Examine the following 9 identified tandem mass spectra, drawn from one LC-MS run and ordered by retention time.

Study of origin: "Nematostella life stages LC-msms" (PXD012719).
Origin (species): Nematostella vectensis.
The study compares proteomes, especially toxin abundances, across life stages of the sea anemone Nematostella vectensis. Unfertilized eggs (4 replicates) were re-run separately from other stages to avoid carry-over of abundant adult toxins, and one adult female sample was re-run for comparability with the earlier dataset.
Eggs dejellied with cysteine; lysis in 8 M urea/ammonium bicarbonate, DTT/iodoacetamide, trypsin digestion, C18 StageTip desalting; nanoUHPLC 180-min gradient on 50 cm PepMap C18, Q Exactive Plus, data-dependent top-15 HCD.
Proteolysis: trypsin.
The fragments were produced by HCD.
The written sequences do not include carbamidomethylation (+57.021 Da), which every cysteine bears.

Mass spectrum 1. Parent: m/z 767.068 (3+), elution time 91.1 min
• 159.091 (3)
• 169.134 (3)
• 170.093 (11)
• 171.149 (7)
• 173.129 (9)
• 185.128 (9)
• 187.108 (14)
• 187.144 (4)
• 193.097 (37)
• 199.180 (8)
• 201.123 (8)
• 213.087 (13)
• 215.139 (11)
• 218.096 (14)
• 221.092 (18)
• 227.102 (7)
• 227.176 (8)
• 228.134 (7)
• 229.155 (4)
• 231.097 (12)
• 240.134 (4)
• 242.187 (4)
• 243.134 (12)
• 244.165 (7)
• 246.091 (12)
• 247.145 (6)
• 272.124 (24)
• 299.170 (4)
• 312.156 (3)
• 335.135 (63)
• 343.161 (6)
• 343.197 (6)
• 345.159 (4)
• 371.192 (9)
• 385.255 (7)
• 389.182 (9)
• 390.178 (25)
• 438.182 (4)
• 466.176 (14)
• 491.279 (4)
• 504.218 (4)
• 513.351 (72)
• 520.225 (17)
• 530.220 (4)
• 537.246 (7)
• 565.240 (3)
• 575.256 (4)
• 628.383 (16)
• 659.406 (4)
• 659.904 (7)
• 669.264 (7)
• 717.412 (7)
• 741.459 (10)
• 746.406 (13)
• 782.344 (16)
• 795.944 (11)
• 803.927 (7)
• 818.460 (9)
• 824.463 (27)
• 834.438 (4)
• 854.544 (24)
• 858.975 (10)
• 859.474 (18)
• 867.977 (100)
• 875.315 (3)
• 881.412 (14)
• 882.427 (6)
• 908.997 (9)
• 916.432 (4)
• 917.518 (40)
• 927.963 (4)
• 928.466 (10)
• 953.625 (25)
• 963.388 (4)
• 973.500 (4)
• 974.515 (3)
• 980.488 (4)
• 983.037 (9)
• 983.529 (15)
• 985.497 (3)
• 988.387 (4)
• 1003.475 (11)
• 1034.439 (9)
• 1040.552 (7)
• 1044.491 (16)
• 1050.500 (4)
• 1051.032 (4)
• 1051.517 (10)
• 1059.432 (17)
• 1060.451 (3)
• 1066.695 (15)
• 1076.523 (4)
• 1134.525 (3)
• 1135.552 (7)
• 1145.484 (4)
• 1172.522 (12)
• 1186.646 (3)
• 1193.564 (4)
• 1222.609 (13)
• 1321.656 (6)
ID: GYNMVSGGTDNHLVLLDLRPK
Reliability: near certain, 99%
Modified residues: none
Protein match: glycine hydroxymethyltransferase (NEMVEDRAFT_v1g184037, A7S060)
Fragment assignments:
ion	m/z
y2 +PK	244.165
y4 +LR	513.351
y5 +D	628.383
y6 +L	741.459
y7 +L	854.544
y8 +V	953.625
y9 +L	1066.695
y11^2 +NH	659.406
y14^2 +GTD	795.944
y15^2 +G	824.463
y16^2 +S	867.977
y17^2 +V	917.518
y18^2 +M	983.037
b2 +GY	221.092
b3 +N	335.135
b4 +M	466.176
b5 +V	565.240
y16-18^2	858.975
y16-17^2	859.474
y17-17^2	908.997
y18-17^2	974.515
a2	193.097
a4	438.182
a5	537.246
internal VS	187.108
internal LL-28	199.180
internal NM-28	218.096
internal LL	227.176
internal NM	246.091
internal NMV	345.159

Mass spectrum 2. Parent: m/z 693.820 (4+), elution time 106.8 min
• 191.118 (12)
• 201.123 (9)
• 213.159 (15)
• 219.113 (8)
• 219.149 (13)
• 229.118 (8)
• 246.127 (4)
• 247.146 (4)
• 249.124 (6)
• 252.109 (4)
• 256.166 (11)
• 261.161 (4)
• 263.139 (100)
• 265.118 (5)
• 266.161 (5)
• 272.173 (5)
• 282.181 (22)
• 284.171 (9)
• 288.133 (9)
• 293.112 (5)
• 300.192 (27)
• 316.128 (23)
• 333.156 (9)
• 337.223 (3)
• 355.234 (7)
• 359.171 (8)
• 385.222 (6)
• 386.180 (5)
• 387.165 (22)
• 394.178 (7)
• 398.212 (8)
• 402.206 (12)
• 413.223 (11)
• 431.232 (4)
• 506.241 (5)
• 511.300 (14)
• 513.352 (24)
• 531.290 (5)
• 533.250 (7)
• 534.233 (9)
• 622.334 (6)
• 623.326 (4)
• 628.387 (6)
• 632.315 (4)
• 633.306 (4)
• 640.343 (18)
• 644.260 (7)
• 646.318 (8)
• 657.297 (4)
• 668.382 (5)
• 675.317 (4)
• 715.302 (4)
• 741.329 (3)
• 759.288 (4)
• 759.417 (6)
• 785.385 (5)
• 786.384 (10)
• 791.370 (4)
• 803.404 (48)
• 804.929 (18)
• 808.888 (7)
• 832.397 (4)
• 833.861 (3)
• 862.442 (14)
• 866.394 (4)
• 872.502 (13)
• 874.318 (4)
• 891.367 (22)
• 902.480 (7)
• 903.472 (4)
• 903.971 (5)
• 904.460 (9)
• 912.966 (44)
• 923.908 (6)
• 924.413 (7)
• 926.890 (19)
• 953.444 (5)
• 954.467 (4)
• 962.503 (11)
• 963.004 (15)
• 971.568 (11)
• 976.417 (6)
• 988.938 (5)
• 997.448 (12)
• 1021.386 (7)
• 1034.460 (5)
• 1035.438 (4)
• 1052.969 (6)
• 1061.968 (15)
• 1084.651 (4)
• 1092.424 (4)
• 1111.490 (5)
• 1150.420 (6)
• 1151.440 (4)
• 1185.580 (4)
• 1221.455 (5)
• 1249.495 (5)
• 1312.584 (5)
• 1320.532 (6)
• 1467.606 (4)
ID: QGFAFVEFDDARDADDAVYELNHK
Reliability: near certain, 99%
Modified residues: none
Protein match: RRM domain-containing protein (NEMVEDRAFT_v1g85456, A7RL13)
Fragment assignments:
ion	m/z
y2 +HK	284.171
y3 +N	398.212
y4 +L	511.300
y5 +E	640.343
y6 +Y	803.404
y6^2	402.206
y7 +V	902.480
y14^2	808.888
y15^2 +D	866.394
y16^2 +D	923.908
y17^2 +F	997.448
y18^2 +E	1061.968
y19^2 +V	1111.490
y19^3	741.329
b3 +QGF	333.156
y2-18	266.161
y5-18	622.334
y5-17	623.326
y6-18	785.385
y6-17	786.384
y17-17^2	988.938
y18-18^2	1052.969
b3-17	316.128
b4-18	386.180
b4-17	387.165
b5-18	533.250
b5-17	534.233
b6-18	632.315
b6-17	633.306
b15-18^2	833.861
b16-18^2	891.367
b17-18^2	926.890
b18-18^2	976.417
y16^2 13C	924.413

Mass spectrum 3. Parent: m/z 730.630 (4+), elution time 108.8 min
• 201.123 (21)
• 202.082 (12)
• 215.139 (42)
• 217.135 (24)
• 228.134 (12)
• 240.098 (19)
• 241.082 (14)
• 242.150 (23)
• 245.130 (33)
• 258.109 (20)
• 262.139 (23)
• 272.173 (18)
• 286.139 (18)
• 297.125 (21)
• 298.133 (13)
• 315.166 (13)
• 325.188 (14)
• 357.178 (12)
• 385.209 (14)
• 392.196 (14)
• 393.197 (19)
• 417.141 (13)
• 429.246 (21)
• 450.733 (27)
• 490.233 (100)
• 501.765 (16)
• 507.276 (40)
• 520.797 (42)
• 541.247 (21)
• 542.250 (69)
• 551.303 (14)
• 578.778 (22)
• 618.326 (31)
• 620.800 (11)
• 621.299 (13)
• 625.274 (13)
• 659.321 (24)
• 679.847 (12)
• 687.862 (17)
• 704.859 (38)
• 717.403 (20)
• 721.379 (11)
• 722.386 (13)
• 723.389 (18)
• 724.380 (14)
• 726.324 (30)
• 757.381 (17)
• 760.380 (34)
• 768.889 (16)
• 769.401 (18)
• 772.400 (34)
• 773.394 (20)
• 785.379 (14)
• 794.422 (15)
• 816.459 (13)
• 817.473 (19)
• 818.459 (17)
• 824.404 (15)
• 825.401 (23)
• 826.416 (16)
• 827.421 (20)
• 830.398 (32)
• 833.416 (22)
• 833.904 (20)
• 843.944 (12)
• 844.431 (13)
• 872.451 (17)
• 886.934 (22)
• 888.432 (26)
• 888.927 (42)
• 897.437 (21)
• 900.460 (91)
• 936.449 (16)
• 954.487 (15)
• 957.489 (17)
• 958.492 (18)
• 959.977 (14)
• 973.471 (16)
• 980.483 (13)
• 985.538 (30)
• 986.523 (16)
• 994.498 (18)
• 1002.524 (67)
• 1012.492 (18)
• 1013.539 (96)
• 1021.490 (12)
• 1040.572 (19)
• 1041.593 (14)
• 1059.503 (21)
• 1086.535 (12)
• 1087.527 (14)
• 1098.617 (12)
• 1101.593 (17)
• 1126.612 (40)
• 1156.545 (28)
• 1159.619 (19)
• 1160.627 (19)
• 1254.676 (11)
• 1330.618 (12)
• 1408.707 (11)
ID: MLREELQLLQEQGSYVGEVVKPMDK
Reliability: near certain, 99%
Modified residues: none
Protein match: 26S proteasome regulatory subunit 8 (NEMVEDRAFT_v1g196829, A7RGH4)
Fragment assignments:
ion	m/z
y2 +DK	262.139
y4 +PM	490.233
y5 +K	618.326
y6 +V	717.403
y7 +V	816.459
y9 +GE	1002.524
y9^2	501.765
y10 +V	1101.593
y10^2	551.303
y13 +GSY	1408.707
y13^2	704.859
y14^2 +Q	768.889
y15^2 +E	833.416
y16^2 +Q	897.437
b2 +ML	245.130
b3^2 +R	201.123
b5 +EE	659.321
b6 +L	772.400
b7 +Q	900.460
b7^2	450.733
b8 +L	1013.539
b8^2	507.276
b9 +L	1126.612
b10 +Q	1254.676
y14-17^2	760.380
y15-18^2	824.404
y16-18^2	888.432
y16-17^2	888.927
a2	217.135
internal QE-18	240.098
internal LQ	242.150
internal QE	258.109
internal VGE	286.139
internal VGEV	385.209

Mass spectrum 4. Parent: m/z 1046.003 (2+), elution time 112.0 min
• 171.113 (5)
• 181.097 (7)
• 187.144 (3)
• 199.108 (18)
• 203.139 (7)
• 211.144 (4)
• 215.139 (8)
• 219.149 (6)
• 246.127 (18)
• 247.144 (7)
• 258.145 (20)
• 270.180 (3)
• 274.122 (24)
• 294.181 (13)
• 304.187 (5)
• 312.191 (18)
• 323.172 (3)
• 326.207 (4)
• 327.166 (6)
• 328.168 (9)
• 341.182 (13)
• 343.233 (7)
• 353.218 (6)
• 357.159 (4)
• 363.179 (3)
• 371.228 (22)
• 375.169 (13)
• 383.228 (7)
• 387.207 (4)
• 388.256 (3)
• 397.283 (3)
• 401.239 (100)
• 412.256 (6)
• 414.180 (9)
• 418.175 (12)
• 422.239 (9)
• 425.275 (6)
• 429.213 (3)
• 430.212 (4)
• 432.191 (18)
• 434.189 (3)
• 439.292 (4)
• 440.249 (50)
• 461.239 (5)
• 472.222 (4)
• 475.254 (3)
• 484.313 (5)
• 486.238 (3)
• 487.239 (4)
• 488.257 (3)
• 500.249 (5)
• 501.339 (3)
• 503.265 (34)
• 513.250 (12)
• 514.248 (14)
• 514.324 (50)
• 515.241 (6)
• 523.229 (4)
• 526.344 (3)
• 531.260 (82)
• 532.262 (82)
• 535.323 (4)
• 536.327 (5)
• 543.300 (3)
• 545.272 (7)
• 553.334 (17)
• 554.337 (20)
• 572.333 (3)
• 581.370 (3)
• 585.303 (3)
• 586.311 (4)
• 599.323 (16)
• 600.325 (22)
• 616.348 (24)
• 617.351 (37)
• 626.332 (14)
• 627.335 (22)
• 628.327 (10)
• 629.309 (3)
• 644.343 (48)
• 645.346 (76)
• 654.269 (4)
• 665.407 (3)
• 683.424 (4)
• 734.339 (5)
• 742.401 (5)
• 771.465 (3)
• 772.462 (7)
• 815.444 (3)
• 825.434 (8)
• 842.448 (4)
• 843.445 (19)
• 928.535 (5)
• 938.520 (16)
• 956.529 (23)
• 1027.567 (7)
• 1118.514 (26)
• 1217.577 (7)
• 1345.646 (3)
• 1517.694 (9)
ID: FVVDLGDQVAPTDIEEGMR
Reliability: very likely, 90%
Modified residues: none
Protein match: 26S proteasome regulatory subunit 7 (NEMVEDRAFT_v1g189255, A7SFJ3)
Fragment assignments:
ion	m/z
y3 +GMR	363.179
y6 +IEE	734.339
y10	1118.514
y11 +V	1217.577
y12 +Q	1345.646
y14 +GD	1517.694
b2 +FV	247.144
b4 +VD	461.239
y9-18^2	515.241
a2	219.149

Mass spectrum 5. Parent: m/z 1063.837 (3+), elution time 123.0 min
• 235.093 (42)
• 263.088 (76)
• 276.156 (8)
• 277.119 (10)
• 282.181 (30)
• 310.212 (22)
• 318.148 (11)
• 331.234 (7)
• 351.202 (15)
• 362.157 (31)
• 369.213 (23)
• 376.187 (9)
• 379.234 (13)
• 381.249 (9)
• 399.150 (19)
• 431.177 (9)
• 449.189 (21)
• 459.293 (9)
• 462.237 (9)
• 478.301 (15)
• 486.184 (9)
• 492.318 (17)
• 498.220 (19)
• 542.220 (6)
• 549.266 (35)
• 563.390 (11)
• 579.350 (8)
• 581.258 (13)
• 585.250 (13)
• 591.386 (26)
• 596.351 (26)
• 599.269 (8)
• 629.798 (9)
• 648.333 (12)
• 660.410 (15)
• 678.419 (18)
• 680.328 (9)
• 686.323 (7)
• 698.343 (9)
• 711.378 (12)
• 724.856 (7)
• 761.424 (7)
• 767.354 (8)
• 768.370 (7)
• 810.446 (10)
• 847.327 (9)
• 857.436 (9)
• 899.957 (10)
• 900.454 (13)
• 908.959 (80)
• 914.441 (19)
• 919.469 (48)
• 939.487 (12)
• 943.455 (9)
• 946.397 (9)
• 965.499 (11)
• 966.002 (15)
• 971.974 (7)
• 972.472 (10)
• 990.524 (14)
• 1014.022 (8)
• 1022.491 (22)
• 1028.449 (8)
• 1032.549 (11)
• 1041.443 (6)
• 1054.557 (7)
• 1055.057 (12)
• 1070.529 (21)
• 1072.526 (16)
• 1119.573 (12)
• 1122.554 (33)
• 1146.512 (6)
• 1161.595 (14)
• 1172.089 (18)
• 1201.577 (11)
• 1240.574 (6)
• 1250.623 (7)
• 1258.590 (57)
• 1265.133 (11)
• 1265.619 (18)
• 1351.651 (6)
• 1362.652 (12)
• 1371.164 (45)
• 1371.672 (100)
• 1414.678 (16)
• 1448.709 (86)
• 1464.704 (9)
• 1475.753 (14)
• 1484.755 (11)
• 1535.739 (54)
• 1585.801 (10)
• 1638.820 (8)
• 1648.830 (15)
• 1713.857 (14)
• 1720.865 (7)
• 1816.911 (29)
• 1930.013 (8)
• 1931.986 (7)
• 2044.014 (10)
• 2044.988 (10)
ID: MMVSPDGEVTVTNDGATILGMMEVDHQIAK
Reliability: near certain, 99%
Modified residues: none
Fragment assignments:
ion	m/z
y3 +IAK	331.234
y4 +Q	459.293
y5 +H	596.351
y6 +D	711.378
y7 +V	810.446
y8 +E	939.487
y9 +M	1070.529
y10 +M	1201.577
y11 +G	1258.590
y11^2	629.798
y12 +L	1371.672
y13 +I	1484.755
y14 +T	1585.801
y16 +GA	1713.857
y16^2	857.436
y18^2 +ND	971.974
y19^2 +T	1022.491
y21^2 +TV	1122.554
y22^2 +V	1172.089
y26^2	1371.164
y27^2 +S	1414.678
y27^3	943.455
b2 +MM	263.088
b3 +V	362.157
b4 +S	449.189
b8	847.327
b9 +V	946.397
b11 +TV	1146.512
y11-18	1240.574
y15-18	1638.820
y26-17^2	1362.652
b4-18	431.177
a2	235.093
internal MVS	318.148
internal PDGE	399.150
internal PDGEV	498.220
internal PDGEVT	599.269
y18^2 13C	972.472

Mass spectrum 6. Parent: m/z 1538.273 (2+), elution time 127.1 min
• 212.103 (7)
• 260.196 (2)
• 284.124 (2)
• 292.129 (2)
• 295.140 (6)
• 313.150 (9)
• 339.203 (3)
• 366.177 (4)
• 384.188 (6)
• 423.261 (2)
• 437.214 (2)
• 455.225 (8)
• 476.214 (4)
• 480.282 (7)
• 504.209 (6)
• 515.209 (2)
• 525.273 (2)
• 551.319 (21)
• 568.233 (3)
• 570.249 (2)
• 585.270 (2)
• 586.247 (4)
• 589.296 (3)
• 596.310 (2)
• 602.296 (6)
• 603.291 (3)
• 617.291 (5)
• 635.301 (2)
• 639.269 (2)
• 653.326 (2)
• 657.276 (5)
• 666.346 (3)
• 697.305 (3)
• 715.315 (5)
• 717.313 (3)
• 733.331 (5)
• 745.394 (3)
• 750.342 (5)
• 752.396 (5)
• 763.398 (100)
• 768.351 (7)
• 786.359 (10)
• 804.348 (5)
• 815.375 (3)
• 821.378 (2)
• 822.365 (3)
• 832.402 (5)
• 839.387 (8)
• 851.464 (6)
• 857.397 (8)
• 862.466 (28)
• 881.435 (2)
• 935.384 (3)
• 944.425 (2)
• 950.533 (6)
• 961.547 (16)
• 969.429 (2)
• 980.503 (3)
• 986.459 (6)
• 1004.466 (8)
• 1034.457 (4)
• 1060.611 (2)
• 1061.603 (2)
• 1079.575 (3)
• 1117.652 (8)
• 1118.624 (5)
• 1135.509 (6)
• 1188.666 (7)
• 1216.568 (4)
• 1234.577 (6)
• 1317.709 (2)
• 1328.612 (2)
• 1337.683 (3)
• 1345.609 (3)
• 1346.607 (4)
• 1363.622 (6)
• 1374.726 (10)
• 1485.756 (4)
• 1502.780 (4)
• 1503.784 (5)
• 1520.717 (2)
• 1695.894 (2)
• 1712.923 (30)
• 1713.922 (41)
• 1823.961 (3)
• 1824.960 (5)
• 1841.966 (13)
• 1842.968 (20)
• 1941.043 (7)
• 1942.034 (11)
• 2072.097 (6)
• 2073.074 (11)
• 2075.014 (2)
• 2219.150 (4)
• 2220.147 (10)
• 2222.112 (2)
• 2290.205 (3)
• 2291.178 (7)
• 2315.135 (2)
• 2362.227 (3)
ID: SISDPNTAAFMVEPIQGEAGVVVPDAGYLK
Reliability: near certain, 99%
Modified residues: none
Protein match: Ornithine aminotransferase (NEMVEDRAFT_v1g159041, A7RIC3)
Fragment assignments:
ion	m/z
y2 +LK	260.196
y3 +Y	423.261
y4 +G	480.282
y5 +A	551.319
y6 +D	666.346
y7 +P	763.398
y8 +V	862.466
y9 +V	961.547
y10 +V	1060.611
y12 +AG	1188.666
y13 +E	1317.709
y14 +G	1374.726
y15 +Q	1502.780
y17 +PI	1712.923
y18 +E	1841.966
y19 +V	1941.043
y20 +M	2072.097
y21 +F	2219.150
y22 +A	2290.205
b7	715.315
b8 +A	786.359
b9 +A	857.397
b10 +F	1004.466
b11 +M	1135.509
b12 +V	1234.577
b13 +E	1363.622
y7-18	745.394
y15-17	1485.756
y17-17	1695.894
y18-18	1823.961
y18-17	1824.960
b7-18	697.305
b8-18	768.351
b9-18	839.387
b10-18	986.459
b12-18	1216.568
b13-18	1345.609
b13-17	1346.607
internal PN	212.103
internal PDA	284.124
internal AGY	292.129
internal PNT-18	295.140
internal PNT	313.150
internal PIQ	339.203
internal PNTA	384.188
internal PNTAA	455.225
internal PDAGY	504.209
internal PNTAAF	602.296
internal PDAGYL	617.291
y15 13C	1503.784
y17 13C	1713.922
y18 13C	1842.968
y19 13C	1942.034

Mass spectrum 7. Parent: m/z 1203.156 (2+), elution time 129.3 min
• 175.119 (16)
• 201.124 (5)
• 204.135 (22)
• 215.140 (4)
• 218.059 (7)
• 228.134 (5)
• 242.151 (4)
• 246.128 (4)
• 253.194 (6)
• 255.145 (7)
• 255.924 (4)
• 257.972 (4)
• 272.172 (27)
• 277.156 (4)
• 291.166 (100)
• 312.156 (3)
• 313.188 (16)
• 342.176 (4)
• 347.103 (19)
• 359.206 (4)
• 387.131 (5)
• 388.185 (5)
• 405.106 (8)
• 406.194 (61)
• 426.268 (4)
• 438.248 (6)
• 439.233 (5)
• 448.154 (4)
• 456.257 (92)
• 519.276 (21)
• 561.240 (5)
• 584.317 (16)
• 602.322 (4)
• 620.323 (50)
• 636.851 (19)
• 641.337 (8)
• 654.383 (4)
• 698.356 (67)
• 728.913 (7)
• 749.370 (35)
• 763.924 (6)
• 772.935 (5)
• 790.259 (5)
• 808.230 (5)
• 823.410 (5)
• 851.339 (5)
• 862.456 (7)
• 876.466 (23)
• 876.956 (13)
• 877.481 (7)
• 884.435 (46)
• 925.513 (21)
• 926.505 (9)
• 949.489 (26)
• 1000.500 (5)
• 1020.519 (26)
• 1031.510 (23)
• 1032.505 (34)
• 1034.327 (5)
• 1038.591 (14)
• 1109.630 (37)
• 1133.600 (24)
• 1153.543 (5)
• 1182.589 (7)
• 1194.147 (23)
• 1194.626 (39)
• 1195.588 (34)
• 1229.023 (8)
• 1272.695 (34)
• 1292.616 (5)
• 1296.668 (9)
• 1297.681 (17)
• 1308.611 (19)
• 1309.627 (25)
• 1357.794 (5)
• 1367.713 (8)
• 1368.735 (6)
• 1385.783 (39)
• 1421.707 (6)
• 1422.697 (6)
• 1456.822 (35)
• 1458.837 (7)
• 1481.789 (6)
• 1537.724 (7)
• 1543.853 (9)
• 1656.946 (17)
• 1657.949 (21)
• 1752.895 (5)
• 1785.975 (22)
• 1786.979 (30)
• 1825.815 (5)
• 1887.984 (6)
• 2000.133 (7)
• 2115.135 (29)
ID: LAQLIDRDIAYLASLETIDSGK
Reliability: near certain, 99%
Modified residues: none
Fragment assignments:
ion	m/z
y2 +GK	204.135
y3 +S	291.166
y4 +D	406.194
y5 +I	519.276
y6 +T	620.323
y7 +E	749.370
y8 +L	862.456
y9 +S	949.489
y10 +A	1020.519
y11 +L	1133.600
y12 +Y	1296.668
y13 +A	1367.713
y16^2 +RDI	876.466
b3 +LAQ	313.188
b4 +L	426.268
b6 +ID	654.383
b8 +RD	925.513
b9 +I	1038.591
b10 +A	1109.630
b11 +Y	1272.695
b11^2	636.851
b12 +L	1385.783
b13 +A	1456.822
b13^2	728.913
b14 +S	1543.853
b15 +L	1656.946
b16 +E	1785.975
b18 +TI	2000.133
b19 +D	2115.135
y4-18	388.185
y6-18	602.322
b12-17	1368.735
b14-17^2	763.924
a12	1357.794
p-18^2	1194.147
p-17^2	1194.626
internal SL	201.124
internal TI	215.140
internal QL	242.151
internal YL	277.156
internal RDIA	456.257
b15 13C	1657.949
b16 13C	1786.979

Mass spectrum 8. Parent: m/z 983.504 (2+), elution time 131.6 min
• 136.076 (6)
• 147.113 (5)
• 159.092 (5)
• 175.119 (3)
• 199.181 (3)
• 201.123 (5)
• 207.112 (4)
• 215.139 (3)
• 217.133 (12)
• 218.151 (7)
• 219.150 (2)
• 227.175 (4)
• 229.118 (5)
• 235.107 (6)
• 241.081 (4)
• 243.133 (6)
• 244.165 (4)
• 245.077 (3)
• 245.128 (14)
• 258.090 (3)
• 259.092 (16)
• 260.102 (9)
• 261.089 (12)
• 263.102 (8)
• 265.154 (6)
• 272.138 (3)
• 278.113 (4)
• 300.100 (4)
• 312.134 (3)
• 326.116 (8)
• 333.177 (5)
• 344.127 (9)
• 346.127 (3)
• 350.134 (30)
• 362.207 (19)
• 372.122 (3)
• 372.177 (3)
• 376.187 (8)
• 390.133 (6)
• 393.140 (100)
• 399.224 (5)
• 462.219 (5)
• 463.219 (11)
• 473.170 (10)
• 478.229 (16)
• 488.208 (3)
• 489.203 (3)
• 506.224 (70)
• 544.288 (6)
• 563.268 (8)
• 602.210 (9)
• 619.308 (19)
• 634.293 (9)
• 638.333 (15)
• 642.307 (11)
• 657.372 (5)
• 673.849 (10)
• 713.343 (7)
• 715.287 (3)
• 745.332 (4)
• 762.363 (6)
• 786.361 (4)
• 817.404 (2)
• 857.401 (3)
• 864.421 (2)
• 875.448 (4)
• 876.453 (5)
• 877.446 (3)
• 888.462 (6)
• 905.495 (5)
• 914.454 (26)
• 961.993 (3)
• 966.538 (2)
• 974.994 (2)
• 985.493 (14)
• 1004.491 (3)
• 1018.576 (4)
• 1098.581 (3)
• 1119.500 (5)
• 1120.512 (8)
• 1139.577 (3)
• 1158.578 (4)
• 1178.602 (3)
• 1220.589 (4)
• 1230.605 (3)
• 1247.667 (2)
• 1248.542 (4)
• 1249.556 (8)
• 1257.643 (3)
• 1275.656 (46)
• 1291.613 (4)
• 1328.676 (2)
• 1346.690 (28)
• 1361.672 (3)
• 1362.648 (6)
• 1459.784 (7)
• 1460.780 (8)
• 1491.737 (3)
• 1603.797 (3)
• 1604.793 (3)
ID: VFEVSLADLQNDEIAFR
Reliability: very likely, 90%
Modified residues: none
Protein match: Small ribosomal subunit protein eS1 (v1g242621, A7S3J7)
Fragment assignments:
ion	m/z
y1 +R	175.119
y7	864.421
y10 +DLQ	1220.589
y13 +SLA	1491.737
b3 +VFE	376.187
a2	219.150
p-17^2	974.994

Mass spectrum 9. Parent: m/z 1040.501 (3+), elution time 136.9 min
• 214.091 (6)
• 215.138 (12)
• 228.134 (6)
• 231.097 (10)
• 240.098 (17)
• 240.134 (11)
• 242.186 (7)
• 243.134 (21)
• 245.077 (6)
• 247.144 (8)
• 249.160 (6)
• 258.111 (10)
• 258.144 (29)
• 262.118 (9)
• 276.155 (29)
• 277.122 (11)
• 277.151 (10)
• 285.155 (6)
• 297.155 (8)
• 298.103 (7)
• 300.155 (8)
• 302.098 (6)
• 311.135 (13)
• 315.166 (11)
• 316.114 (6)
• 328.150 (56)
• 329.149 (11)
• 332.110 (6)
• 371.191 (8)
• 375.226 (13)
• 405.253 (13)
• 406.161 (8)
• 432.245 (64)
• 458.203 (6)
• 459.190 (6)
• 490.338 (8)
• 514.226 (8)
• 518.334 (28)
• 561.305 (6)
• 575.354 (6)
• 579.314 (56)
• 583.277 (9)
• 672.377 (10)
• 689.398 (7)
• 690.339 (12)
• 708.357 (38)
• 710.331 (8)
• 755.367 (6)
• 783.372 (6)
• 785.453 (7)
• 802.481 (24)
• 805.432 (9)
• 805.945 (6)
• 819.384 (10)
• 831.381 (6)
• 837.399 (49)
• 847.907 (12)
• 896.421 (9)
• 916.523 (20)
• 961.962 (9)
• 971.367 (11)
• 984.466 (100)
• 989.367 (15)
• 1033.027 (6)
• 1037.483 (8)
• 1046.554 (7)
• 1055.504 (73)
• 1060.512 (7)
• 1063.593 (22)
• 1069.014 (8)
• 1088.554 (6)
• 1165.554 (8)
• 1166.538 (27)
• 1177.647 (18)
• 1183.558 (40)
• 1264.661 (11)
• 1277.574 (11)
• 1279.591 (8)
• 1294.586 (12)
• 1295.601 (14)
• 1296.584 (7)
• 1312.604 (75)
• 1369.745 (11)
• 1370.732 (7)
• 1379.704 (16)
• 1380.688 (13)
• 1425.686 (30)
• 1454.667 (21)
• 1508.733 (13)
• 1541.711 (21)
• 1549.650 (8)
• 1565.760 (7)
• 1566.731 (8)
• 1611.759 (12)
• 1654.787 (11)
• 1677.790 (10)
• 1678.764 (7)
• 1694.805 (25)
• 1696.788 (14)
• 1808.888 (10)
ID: KLYIGNLNFNSDEGEIEQAFEEFGVEK
Reliability: near certain, 99%
Modified residues: none
Protein match: RRM domain-containing protein (NEMVEDRAFT_v1g133819, A7SV94)
Fragment assignments:
ion	m/z
y2 +EK	276.155
y3 +V	375.226
y4 +G	432.245
y5 +F	579.314
y6 +E	708.357
y7 +E	837.399
y8 +F	984.466
y9 +A	1055.504
y10 +Q	1183.558
y11 +E	1312.604
y12 +I	1425.686
y14 +GE	1611.759
b2 +KL	242.186
b3 +Y	405.253
b4 +I	518.334
b5 +G	575.354
b6 +N	689.398
b7 +L	802.481
b8 +N	916.523
b9 +F	1063.593
b10 +N	1177.647
b11 +S	1264.661
b12 +D	1379.704
b13 +E	1508.733
b14 +G	1565.760
b15 +E	1694.805
b15^2	847.907
y2-18	258.144
y5-18	561.305
y7-18	819.384
y9-18	1037.483
y10-18	1165.554
y10-17	1166.538
y10-18^2	583.277
y11-18	1294.586
b6-17	672.377
b7-17	785.453
b15-17	1677.790
a4	490.338
internal EI-28	215.138
internal NL	228.134
internal EQ-18	240.098
internal EI	243.134
internal DE	245.077
internal EQ	258.111
internal NF	262.118
internal IGN	285.155
internal EGE-18	298.103
internal GEI	300.155
internal DEG	302.098
internal EGE	316.114
internal SDE	332.110
internal IEQ	371.191
internal FEE	406.161